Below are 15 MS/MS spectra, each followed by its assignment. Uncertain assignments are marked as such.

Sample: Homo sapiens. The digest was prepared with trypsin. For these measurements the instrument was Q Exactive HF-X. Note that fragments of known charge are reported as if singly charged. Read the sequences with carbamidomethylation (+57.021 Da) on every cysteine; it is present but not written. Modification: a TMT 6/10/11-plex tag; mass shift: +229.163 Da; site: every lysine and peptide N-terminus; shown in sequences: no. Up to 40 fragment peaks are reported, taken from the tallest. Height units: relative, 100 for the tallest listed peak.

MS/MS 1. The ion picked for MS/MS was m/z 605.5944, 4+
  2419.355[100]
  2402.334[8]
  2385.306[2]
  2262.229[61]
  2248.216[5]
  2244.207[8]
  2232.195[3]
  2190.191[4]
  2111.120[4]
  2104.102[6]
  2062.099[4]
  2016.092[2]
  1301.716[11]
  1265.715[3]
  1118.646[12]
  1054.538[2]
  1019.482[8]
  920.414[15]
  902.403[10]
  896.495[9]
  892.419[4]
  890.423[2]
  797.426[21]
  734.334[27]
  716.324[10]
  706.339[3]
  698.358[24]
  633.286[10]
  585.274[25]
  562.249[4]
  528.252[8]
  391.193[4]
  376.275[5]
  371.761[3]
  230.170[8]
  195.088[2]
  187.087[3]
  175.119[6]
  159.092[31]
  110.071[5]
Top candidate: SSKELDFLREENHK
Estimated probability: 90%
Fragment assignments: y(1) 376.275 | y(8) 1301.716 | b(6) 1118.646 | b(7) 1265.715 | precursor 2419.355 | imm. H 110.071 | cleaved tag 230.170

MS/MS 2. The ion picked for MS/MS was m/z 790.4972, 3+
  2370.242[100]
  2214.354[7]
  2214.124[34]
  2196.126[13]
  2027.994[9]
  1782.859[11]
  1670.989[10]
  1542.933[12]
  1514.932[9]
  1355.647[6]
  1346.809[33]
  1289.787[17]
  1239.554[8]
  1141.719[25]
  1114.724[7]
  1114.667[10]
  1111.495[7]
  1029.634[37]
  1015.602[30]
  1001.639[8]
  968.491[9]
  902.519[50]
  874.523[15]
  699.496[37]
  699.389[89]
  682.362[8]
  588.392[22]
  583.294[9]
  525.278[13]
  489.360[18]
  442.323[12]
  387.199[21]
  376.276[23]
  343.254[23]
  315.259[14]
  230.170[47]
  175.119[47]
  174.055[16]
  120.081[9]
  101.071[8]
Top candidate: IAKEEIFGPVQPILK
Estimated probability: 99%
Fragment assignments: y(1) 376.276 | y(2) 489.360 | y(4) 699.496 | b(1) 343.254 | b(5) 1029.634 | b(7) 1289.787 | b(8) 1346.809 | b(10) 1542.933 | b(11) 1670.989 | a(1) 315.259 | a(5) 1001.639 | a(10) 1514.932 | imm. Q 101.071 | imm. F 120.081 | cleaved tag 230.170

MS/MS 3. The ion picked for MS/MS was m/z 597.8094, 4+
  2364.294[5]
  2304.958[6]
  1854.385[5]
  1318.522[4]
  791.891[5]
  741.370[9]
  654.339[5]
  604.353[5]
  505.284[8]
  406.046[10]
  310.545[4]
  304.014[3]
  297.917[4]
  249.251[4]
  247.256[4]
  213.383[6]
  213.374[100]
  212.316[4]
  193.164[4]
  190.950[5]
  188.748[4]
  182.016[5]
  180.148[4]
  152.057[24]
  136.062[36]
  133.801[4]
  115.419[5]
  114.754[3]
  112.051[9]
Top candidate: STSVTTTSSASVTTTSNASGRR
Estimated probability: 60%
Fragment assignments: y(13)++ 654.339 | y(15)++ 741.370 | y(16)++ 791.891 | b(3) 505.284 | b(4) 604.353

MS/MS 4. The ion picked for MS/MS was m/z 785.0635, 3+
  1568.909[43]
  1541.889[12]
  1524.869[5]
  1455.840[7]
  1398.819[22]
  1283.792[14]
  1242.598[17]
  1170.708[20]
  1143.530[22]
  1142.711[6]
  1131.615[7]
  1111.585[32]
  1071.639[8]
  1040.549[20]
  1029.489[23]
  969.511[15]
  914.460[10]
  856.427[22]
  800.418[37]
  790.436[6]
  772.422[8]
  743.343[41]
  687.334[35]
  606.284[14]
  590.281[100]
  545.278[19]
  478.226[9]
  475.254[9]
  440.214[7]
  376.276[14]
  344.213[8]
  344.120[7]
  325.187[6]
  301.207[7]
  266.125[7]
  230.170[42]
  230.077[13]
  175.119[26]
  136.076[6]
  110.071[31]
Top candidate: NMDPLNDNVAALLHQSTDR
Estimated probability: 99%
Fragment assignments: y(1) 175.119 | y(4) 478.226 | y(5) 606.284 | y(6) 743.343 | y(7) 856.427 | y(8) 969.511 | y(9) 1040.549 | y(10) 1111.585 | b(1) 344.213 | b(2) 475.254 | b(3) 590.281 | b(4) 687.334 | b(5) 800.418 | b(6) 914.460 | b(7) 1029.489 | b(8) 1143.530 | b(9) 1242.598 | a(5) 772.422 | ND internal 230.077 | HQ internal 266.125 | PLN internal 325.187 | NDN internal 344.120 | DPLN internal 440.214 | imm. H 110.071 | cleaved tag 230.170

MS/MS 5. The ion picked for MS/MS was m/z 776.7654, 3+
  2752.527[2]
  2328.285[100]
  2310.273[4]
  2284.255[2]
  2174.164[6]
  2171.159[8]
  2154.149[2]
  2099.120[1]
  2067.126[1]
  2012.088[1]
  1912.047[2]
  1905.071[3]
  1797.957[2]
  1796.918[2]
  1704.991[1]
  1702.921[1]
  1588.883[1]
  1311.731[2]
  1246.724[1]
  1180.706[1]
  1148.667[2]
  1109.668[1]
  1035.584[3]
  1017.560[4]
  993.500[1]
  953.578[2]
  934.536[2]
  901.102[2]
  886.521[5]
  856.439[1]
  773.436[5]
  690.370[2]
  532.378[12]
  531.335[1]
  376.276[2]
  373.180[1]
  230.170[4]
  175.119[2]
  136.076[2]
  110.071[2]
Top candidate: STIGGQIMYLTGMVDKR
Estimated probability: 99%
Fragment assignments: y(1) 175.119 | y(2) 532.378 | y(6) 934.536 | y(7) 1035.584 | y(8) 1148.667 | y(9) 1311.731 | y(14) 1797.957 | y(16) 2012.088 | b(3) 531.335 | b(6) 773.436 | b(7) 886.521 | b(8) 1017.560 | b(15) 1796.918 | precursor 2328.285 | imm. Y 136.076 | cleaved tag 230.170

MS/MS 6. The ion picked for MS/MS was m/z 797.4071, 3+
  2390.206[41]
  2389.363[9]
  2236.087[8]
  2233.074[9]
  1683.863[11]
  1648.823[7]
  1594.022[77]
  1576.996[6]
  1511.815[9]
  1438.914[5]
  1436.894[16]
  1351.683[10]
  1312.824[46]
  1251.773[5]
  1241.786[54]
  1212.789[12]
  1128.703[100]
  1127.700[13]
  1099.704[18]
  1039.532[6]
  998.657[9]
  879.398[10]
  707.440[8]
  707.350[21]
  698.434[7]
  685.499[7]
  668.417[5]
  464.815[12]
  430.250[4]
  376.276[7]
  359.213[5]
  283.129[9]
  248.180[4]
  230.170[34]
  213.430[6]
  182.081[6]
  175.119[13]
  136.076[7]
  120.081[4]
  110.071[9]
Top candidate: EAFSLFDKDGDGCITTR
Estimated probability: 90%
Fragment assignments: y(1) 175.119 | y(6) 707.350 | y(8) 879.398 | y(10) 1351.683 | b(1) 359.213 | b(2) 430.250 | b(7) 1039.532 | b(9) 1511.815 | b(11) 1683.863 | precursor 2390.206 | imm. F 120.081 | cleaved tag 230.170

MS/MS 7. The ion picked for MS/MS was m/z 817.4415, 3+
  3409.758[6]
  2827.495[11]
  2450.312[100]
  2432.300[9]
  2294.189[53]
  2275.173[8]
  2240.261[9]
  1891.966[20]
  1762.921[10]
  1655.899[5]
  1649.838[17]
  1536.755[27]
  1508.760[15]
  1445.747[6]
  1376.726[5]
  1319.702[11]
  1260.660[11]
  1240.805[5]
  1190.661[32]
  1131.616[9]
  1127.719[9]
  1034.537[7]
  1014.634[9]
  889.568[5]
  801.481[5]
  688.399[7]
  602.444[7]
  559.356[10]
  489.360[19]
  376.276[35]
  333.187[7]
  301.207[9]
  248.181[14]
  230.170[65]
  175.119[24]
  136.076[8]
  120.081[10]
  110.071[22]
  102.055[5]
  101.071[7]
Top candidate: AMKGAGTDEGCLIEILASR
Estimated probability: 99%
Fragment assignments: y(1) 175.119 | y(3) 333.187 | y(5) 559.356 | y(6) 688.399 | y(7) 801.481 | y(10) 1131.616 | y(11) 1260.660 | b(1) 301.207 | b(8) 1190.661 | b(9) 1319.702 | b(10) 1376.726 | b(11) 1536.755 | b(12) 1649.838 | b(13) 1762.921 | b(14) 1891.966 | a(11) 1508.760 | precursor 2450.312 | imm. E 102.055 | cleaved tag 230.170

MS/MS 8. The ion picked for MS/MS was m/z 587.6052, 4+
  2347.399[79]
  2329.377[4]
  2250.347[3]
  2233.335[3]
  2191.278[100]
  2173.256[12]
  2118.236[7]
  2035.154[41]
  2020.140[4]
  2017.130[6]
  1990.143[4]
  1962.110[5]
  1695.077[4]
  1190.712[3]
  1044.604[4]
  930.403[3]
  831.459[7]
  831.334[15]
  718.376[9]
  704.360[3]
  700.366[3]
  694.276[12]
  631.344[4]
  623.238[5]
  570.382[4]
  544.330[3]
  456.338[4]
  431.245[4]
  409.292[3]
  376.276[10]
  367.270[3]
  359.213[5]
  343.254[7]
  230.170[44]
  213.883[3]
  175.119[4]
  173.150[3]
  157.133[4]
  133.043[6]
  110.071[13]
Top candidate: EAQEKLEQAEKK
Estimated probability: 90%
Fragment assignments: y(1) 376.276 | y(2)++ 367.270 | y(6) 1190.712 | b(1) 359.213 | b(5) 1044.604 | precursor 2347.399 | cleaved tag 230.170

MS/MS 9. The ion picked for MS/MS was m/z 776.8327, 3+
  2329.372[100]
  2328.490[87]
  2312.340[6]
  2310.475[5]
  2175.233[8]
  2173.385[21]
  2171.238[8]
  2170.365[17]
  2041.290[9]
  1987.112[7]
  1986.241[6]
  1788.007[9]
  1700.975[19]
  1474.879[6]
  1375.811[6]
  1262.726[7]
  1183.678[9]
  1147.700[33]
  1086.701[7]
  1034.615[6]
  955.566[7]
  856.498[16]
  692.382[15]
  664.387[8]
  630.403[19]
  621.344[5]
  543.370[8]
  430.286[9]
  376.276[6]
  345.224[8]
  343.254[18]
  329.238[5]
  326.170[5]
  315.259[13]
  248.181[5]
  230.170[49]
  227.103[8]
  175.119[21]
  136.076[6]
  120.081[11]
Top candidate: ILVKKEELTLEGIR
Estimated probability: 90%
Fragment assignments: y(1) 175.119 | y(3) 345.224 | y(13) 1986.241 | b(1) 343.254 | b(12) 2041.290 | a(1) 315.259 | precursor 2328.490 | cleaved tag 230.170

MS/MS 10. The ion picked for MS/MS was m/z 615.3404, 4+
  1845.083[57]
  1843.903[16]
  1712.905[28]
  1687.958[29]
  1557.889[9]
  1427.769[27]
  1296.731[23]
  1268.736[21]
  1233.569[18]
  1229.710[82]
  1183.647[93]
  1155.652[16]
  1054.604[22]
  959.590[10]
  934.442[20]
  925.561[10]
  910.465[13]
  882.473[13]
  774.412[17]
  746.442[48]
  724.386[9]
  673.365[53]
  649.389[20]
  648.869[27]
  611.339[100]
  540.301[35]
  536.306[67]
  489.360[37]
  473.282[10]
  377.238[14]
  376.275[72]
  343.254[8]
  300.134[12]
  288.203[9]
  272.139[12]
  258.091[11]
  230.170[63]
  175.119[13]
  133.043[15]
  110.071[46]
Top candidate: NSKHEELMLGDPCLK
Estimated probability: 99%
Fragment assignments: y(1) 376.275 | y(2) 489.360 | y(3) 649.389 | y(4) 746.442 | b(4) 925.561 | b(5) 1054.604 | b(6) 1183.647 | b(7) 1296.731 | b(7)++ 648.869 | b(8) 1427.769 | b(11) 1712.905 | a(6) 1155.652 | a(7) 1268.736 | imm. H 110.071 | imm. C(cam) 133.043 | cleaved tag 230.170

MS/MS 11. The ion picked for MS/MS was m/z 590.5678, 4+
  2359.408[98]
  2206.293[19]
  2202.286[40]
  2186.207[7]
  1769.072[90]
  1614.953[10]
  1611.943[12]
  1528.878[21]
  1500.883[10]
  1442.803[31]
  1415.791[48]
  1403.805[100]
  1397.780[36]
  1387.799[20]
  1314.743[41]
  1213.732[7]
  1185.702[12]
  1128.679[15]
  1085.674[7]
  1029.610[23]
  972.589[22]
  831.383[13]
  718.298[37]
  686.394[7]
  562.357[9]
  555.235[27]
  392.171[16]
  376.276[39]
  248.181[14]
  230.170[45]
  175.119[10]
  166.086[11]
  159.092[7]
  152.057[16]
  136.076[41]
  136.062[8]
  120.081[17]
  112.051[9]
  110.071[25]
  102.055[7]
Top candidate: QQGKEVGETLLYYGCR
Estimated probability: 99%
Fragment assignments: y(1) 175.119 | y(3) 392.171 | y(4) 555.235 | y(5) 718.298 | y(6) 831.383 | b(5) 1029.610 | b(6) 1128.679 | b(7) 1185.702 | b(8) 1314.743 | b(9) 1415.791 | b(10) 1528.878 | b(9)-H2O 1397.780 | a(9) 1387.799 | a(10) 1500.883 | imm. E 102.055 | imm. Y 136.076 | cleaved tag 230.170

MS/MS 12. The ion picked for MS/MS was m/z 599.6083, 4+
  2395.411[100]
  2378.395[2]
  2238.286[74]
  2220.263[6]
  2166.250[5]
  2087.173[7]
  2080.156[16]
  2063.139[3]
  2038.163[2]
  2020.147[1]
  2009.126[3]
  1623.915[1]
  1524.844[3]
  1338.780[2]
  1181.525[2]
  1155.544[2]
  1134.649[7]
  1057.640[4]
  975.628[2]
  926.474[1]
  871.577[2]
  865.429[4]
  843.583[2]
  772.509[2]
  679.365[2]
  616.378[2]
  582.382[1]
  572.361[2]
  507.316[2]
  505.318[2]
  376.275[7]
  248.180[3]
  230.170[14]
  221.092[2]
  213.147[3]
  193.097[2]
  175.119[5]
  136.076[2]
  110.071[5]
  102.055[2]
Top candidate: GQKVGEFSGANKEK
Estimated probability: 90%
Fragment assignments: y(1) 376.275 | y(2) 505.318 | y(8) 1338.780 | y(10) 1524.844 | y(11) 1623.915 | b(3) 772.509 | b(4) 871.577 | b(6) 1057.640 | b(13) 2020.147 | a(4) 843.583 | precursor 2395.411 | imm. E 102.055 | cleaved tag 230.170

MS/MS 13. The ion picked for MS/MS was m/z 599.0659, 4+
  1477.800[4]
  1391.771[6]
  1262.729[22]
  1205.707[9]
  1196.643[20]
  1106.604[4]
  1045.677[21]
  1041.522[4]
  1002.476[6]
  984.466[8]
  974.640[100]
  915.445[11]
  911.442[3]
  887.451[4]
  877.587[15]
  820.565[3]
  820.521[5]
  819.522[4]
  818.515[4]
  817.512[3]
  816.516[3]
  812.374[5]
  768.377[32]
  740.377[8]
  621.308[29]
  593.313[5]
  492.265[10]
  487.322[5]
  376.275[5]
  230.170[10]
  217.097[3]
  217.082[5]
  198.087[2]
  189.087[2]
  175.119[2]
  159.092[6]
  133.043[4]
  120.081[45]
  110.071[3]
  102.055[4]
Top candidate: FDEFFSEGCAPGSKK
Estimated probability: 99%
Fragment assignments: y(1) 376.275 | y(3) 820.565 | y(4) 877.587 | y(5) 974.640 | y(6) 1045.677 | y(7) 1205.707 | y(8) 1262.729 | y(9) 1391.771 | b(2) 492.265 | b(3) 621.308 | b(4) 768.377 | b(5) 915.445 | b(6) 1002.476 | b(6)-H2O 984.466 | a(3) 593.313 | a(4) 740.377 | a(5) 887.451 | SE-CO internal 189.087 | SE internal 217.082 | imm. E 102.055 | imm. F 120.081 | imm. C(cam) 133.043 | cleaved tag 230.170

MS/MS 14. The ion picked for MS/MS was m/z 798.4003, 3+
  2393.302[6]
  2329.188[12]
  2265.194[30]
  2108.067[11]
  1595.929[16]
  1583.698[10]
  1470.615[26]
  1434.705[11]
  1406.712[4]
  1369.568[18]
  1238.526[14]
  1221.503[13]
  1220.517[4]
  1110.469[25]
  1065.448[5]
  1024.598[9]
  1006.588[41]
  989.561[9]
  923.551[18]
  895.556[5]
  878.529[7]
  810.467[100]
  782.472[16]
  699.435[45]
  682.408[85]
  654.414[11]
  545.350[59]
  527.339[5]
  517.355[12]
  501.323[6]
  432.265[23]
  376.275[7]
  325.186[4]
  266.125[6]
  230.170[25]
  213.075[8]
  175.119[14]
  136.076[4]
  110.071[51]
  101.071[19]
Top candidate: LAEQAERYEDM(ox)AAFM(ox)K
Estimated probability: 60%
Fragment assignments: y(1) 376.275 | b(10) 1434.705 | a(10) 1406.712 | imm. Q 101.071 | imm. Y 136.076 | cleaved tag 230.170

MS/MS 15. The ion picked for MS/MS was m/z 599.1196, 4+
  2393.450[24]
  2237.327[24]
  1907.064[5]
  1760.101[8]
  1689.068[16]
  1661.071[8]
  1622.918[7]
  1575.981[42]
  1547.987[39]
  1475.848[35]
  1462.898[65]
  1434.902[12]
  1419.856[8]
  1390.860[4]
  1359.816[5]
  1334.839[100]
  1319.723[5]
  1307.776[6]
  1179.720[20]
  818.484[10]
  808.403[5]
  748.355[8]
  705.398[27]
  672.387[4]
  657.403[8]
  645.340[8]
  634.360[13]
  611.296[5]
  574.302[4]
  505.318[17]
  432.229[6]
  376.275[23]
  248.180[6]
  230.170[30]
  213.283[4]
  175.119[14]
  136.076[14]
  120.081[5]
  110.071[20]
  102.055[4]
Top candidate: QKKFDQLLAEEK
Estimated probability: 99%
Fragment assignments: y(1) 376.275 | y(2) 505.318 | y(3) 634.360 | y(4) 705.398 | y(5) 818.484 | b(5) 1334.839 | b(6) 1462.898 | b(7) 1575.981 | b(8) 1689.068 | b(9) 1760.101 | a(6) 1434.902 | a(7) 1547.987 | a(8) 1661.071 | precursor 2393.450 | imm. E 102.055 | imm. F 120.081 | cleaved tag 230.170